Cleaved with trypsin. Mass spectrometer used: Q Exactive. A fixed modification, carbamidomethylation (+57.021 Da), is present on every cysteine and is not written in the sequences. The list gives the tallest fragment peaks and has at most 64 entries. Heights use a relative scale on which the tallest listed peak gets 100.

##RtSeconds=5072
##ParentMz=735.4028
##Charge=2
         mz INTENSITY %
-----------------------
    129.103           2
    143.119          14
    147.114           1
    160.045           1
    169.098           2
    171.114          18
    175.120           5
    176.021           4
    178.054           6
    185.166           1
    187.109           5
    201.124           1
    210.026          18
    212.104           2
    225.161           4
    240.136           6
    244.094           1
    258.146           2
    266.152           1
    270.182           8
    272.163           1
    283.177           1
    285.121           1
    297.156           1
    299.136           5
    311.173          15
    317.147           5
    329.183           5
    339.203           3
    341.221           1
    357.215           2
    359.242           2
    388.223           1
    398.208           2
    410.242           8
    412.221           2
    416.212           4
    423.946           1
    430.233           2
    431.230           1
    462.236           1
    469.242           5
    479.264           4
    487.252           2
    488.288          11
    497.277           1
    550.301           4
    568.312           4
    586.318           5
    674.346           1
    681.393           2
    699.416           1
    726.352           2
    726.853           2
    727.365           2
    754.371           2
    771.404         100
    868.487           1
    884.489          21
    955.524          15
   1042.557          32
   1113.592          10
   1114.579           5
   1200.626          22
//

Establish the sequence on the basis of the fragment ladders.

In neutral form, the 2+ precursor at m/z 735.4028 has a mass of 1468.791 Da.

Beginning at water plus a proton (19.018), read the y ions from the C-terminus:
y1 175.120: +156.102 = R
y3 359.242: +184.122 = a gap that fits A + L/I (order open)
y4 488.288: +129.046 = E
y6 674.346: +186.058 = a gap that fits A + D, or E + G (order open)
y7 771.404: +97.058 = P
y8 884.489: +113.085 = L/I
y9 955.524: +71.035 = A
y10 1042.557: +87.033 = S
y11 1113.592: +71.035 = A
y12 1200.626: +87.034 = S
Remaining mass between the last y ion and MH+: 269.17 = a gap that fits L/I + R (order open)

b fragments, read from the N-terminus, starting with one proton (1.007):
b2 171.114: +170.107 = a gap that fits A + V, or G + L/I (order open)
b3 270.182: +99.068 = V
b4 357.215: +87.033 = S
b? 586.318: +229.103 = a gap that fits Q + T (order open)

Partial sequence: {170.107}VSASALP{186.058}E{184.122}R. Each L may be isoleucine.

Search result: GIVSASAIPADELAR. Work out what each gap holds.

GI accounts for the 170.107 gap (calc. 170.106).
AD accounts for the 186.058 gap (calc. 186.064).
LA accounts for the 184.122 gap (calc. 184.121).
Peptide mass: 1468.789 Da (calculated).

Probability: 0.99
Labelled peaks: a2 = 143.119 | PA internal = 169.098 | b2 = 171.114 | y1 = 175.120 | VS internal = 187.109 | VSA-H2O internal = 240.136 | VSA internal = 258.146 | b3 = 270.182 | SAI internal = 272.163 | SASA internal = 317.147 | b4-H2O = 339.203 | b4 = 357.215 | y3 = 359.242 | b5-H2O = 410.242 | y4 = 488.288 | b6-H2O = 497.277 | b7-H2O = 568.312 | b7 = 586.318 | y6 = 674.346 | b8-H2O = 681.393 | y7-NH3 = 754.371 | y7 = 771.404 | y8 = 884.489 | y9 = 955.524 | y10 = 1042.557 | y11 = 1113.592 | y12 = 1200.626